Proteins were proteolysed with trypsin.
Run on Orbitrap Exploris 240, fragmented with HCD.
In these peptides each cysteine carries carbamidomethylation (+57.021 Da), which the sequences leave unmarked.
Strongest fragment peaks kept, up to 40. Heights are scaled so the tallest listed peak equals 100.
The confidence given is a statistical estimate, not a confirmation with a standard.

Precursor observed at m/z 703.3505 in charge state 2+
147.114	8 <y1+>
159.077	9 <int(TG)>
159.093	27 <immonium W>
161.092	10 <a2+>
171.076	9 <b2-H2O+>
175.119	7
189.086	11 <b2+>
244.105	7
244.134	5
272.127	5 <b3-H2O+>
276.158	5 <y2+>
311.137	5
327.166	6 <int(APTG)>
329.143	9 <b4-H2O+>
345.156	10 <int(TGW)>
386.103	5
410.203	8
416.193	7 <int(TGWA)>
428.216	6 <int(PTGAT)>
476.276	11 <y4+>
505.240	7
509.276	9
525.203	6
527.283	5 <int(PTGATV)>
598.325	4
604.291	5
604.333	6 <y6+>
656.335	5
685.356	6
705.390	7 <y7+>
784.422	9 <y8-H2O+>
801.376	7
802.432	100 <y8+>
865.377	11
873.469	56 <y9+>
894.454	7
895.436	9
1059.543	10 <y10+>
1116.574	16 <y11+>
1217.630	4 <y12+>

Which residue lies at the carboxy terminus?
Lysine [K].

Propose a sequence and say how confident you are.
* TSTGWAPTGATVEK - 99%